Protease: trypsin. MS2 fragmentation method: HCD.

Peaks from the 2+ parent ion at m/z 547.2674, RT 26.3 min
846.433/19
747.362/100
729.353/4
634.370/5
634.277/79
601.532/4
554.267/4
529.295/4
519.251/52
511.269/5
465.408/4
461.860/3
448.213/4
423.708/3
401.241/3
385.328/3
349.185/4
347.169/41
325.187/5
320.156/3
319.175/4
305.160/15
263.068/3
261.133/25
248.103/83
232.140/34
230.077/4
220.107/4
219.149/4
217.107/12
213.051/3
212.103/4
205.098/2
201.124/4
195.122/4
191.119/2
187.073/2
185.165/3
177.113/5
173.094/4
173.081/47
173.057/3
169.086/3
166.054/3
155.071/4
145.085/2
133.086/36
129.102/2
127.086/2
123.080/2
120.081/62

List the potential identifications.
[+43.0058]-GFVLDATDGR
Probability correct: 0.99
Other candidates: nothing close

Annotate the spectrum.
232.140 y(2)+; 448.213 y(4)+; 519.251 y(5)+; 634.277 y(6)+; 846.433 y(8)+; 248.103 b(2)+; 347.169 b(3)+; 747.362 b(7)+; 729.353 b(7)-H2O+; 220.107 a(2)+; 319.175 a(3)+; 173.057 int DG; 120.081 immonium F

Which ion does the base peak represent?
m/z 747.362, ion b(7)+, the first 7 residues (GFVLDAT), charge 1+.

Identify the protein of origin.
Carboxypeptidase D (CPD, O75976), residues 798 to 807.

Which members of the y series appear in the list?
y2, y4, y5, y6 and y8.

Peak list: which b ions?
b2, b3 and b7.